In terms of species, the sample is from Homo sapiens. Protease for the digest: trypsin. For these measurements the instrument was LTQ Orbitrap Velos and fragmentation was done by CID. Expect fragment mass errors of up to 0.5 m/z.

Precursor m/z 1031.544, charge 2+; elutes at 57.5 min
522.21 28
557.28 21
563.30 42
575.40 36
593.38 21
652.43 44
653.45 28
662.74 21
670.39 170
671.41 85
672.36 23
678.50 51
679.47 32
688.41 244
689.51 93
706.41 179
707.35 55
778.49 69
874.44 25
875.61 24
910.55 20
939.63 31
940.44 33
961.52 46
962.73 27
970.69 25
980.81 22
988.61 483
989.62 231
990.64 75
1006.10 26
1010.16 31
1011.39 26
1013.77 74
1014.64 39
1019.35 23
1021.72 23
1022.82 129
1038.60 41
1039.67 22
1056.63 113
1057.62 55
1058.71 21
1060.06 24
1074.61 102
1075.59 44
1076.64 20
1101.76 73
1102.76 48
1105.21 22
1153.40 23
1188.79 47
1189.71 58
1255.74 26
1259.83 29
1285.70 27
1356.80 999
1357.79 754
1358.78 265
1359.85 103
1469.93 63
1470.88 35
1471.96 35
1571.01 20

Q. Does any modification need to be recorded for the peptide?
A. No reportable modification.

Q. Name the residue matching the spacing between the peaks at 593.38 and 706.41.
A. The gap amounts to 113.03; the matching residue is leucine or isoleucine (L/I) at residue mass 113.08.

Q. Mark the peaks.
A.
| m/z | ion |
|---|---|
| 563.30 | y5 |
| 778.49 | y8 +GSA |
| 988.61 | y10 +PL |
| 1101.76 | y11 +L |
| 1188.79 | y12 +S |
| 1259.83 | y13 +A |
| 1356.80 | y14 +P |
| 1469.93 | y15 +L |
| 1571.01 | y16 +T |
| 939.63 | y19^2 +YGS |
| 593.38 | b6 |
| 706.41 | b7 +L |
| 961.52 | b10 +PAS |
| 1074.61 | b11 +L |
| 970.69 | y10-H2O |
| 575.40 | b6-H2O |
| 688.41 | b7-H2O |
| 1056.63 | b11-H2O |
| 678.50 | a7 |
| 1022.82 | p-H2O^2 |
| 689.51 | b7-H2O isotope |
| 707.35 | b7 isotope |
| 989.62 | y10 isotope |
| 1057.62 | b11-H2O isotope |
| 1075.59 | b11 isotope |
| 1102.76 | y11 isotope |
| 1357.79 | y14 isotope |
| 1470.88 | y15 isotope |

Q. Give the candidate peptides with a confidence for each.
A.
  SPYGSTLPASLPLGSASVTTR, 99%

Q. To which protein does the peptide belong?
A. Hepatocyte nuclear factor 3-alpha (FOXA1, P55317), residues 427 to 447.

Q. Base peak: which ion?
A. At m/z 1356.80 the ion is y14, which denotes the last 14 residues (PASLPLGSASVTTR), charge 1+.

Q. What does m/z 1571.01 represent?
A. What appears at m/z 1571.01 is y16, namely the last 16 residues (TLPASLPLGSASVTTR), charge 1+.